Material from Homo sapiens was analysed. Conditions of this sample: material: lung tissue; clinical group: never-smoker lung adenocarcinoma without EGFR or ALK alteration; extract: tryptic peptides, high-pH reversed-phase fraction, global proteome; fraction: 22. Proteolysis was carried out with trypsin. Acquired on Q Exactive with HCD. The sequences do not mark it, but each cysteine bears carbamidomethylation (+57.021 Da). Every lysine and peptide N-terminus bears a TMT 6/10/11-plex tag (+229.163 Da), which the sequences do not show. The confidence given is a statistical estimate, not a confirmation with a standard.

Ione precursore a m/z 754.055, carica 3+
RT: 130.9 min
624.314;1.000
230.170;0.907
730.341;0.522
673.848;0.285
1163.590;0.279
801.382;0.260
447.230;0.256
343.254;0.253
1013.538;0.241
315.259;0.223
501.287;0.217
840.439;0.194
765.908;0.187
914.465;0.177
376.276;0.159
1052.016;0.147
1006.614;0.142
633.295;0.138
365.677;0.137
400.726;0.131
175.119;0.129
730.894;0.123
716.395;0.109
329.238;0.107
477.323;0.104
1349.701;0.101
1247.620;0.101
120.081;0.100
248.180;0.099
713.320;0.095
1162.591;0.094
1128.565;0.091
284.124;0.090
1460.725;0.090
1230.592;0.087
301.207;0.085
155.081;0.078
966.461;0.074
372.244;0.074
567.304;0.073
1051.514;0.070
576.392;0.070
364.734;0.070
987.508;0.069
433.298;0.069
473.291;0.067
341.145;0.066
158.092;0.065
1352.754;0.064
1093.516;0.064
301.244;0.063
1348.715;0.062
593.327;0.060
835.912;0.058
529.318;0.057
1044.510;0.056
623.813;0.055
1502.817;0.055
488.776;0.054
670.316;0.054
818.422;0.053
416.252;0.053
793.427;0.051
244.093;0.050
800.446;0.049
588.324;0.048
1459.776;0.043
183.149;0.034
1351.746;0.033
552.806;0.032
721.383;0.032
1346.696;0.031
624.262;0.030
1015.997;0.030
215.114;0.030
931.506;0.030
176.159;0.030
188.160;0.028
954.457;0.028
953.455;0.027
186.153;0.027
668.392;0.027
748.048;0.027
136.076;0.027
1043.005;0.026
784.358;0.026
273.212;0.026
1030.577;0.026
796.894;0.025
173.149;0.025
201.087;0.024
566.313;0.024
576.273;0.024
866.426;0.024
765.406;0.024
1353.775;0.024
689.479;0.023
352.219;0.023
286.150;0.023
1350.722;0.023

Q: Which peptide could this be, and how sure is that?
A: VAERDGFQDVLAPGEGSAGR
Est. probability: 99%
Other contenders: -

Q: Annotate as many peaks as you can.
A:
624.314 → b9 2+
230.170 → tag ion
730.341 → y8
673.848 → b10 2+
801.382 → y9
447.230 → y5
1013.538 → y11
840.439 → b6-NH3
765.908 → b12 2+
914.465 → y10
633.295 → y7
365.677 → y8 2+
400.726 → b5 2+
175.119 → y1
329.238 → b1
1247.620 → b9
120.081 → imm. F
713.320 → y8-NH3
1128.565 → y12
284.124 → PGE internal
1460.725 → y15
1230.592 → b9-NH3
155.081 → PG internal
966.461 → y19 2+
987.508 → b7-NH3
341.145 → PGEG internal
158.092 → y1-NH3
301.244 → a1
529.318 → b3
244.093 → QD internal
800.446 → b5
1459.776 → b11
721.383 → b11-H2O 2+
1346.696 → b10
215.114 → y2-NH3
668.392 → b4-NH3
748.048 → precursor-H2O 3+
784.358 → y9-NH3
201.087 → AE internal
576.273 → y6
866.426 → y17 2+
286.150 → y3-NH3

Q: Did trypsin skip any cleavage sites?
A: 1 (after R4).

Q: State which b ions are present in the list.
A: b1, b3, b5, b9, b10, b11 and b12.